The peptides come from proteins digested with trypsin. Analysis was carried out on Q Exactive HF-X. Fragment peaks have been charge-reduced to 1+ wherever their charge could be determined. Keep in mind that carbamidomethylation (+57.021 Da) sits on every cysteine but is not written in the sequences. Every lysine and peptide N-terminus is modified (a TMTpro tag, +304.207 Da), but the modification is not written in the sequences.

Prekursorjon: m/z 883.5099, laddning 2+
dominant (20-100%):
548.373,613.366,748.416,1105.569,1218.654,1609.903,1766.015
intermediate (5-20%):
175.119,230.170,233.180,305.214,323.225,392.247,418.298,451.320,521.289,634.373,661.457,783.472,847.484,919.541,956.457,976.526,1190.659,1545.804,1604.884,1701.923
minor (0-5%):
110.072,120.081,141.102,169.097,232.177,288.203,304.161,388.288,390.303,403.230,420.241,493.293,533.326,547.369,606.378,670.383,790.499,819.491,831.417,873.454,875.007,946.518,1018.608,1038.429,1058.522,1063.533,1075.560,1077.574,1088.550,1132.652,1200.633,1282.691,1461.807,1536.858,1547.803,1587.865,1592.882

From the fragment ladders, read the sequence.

With m/z 883.5099 and charge 2+, the precursor has a neutral mass of 1765.005 Da.

For the y series, read from the C-terminus and start from water plus a proton (19.018):
y1 451.320: +432.302 = K(+304.21)
y2 548.373: +97.053 = P
y3 661.457: +113.084 = L/I
y4 790.499: +129.042 = E
y5 919.541: +129.042 = E
y6 1018.608: +99.067 = V
y7 1132.652: +114.044 = N
Last y -> MH+ (whole peptide): 633.36 = an unassigned stretch

b series (read from the N-terminus; start 1.007, a proton):
b1 392.247: +391.240 = S with the terminal +304.21
b2 521.289: +129.042 = E
b3 634.373: +113.084 = L/I
b4 748.416: +114.043 = N
b5 847.484: +99.068 = V
b6 976.526: +129.042 = E
b7 1105.569: +129.043 = E
b8 1218.654: +113.085 = L/I
What remains between the final b ion and the whole peptide (MH+, less water)? 529.35 = a gap that fits K(+304.21) + P (order open)

The assignment is SELNVEEIPK, and calculation gives its mass as 1765.012 Da. Note that the steps do not separate L from I.

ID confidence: 99%
Peaks accounted for:
m/z 305.214: intact tag
m/z 392.247: b1+
m/z 451.320: y1+
m/z 493.293: a2+
m/z 521.289: b2+
m/z 548.373: y2+
m/z 606.378: a3+
m/z 634.373: b3+
m/z 661.457: y3+
m/z 748.416: b4+
m/z 790.499: y4+
m/z 819.491: a5+
m/z 847.484: b5+
m/z 875.007: p-NH3++
m/z 919.541: y5+
m/z 976.526: b6+
m/z 1018.608: y6+
m/z 1077.574: a7+
m/z 1088.550: b7-NH3+
m/z 1105.569: b7+
m/z 1132.652: y7+
m/z 1190.659: a8+
m/z 1200.633: b8-H2O+
m/z 1218.654: b8+
m/z 1766.015: p+